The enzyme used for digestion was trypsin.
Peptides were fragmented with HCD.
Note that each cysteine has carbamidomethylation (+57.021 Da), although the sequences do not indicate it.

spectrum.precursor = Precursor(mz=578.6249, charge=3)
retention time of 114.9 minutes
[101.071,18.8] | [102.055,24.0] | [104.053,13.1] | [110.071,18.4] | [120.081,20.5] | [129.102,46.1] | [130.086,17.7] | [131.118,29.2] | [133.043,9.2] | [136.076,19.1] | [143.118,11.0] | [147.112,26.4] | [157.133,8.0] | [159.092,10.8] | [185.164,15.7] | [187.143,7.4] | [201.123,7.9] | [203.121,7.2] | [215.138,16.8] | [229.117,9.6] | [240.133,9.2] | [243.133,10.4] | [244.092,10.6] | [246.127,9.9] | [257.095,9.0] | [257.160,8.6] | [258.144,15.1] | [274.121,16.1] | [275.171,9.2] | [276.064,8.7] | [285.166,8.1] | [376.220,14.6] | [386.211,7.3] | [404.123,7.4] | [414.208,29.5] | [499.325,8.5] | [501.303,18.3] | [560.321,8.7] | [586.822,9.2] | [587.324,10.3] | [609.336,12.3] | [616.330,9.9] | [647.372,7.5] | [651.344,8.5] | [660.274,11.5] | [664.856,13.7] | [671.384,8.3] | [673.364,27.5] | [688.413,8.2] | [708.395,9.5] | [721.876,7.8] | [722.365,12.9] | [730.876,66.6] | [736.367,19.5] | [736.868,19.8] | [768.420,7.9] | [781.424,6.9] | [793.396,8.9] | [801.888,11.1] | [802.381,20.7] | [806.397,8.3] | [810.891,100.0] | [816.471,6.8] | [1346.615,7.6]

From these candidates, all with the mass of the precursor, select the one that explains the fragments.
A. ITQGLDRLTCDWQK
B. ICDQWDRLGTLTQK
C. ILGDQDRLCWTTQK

B fits best.

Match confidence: 99%
Peak identities: y1 at 147.11; y2 at 275.17; y3 at 376.22; y6 at 647.37; y10(2+) at 609.34; y11(2+) at 673.36; y12(2+) at 730.88; y13(2+) at 810.89; b2 at 274.12; y1-18 at 129.10; y1-17 at 130.09; y2-18 at 257.16; y2-17 at 258.14; y11-17(2+) at 664.86; y12-18(2+) at 721.88; y12-17(2+) at 722.37; y13-18(2+) at 801.89; y13-17(2+) at 802.38; a2 at 246.13; internal-TL-28 at 187.14; internal-TL at 215.14; internal-DQ at 244.09; internal-CD at 276.06; internal-CDQ at 404.12; imm(Q) at 101.07; imm(C(cam)) at 133.04; imm(W) at 159.09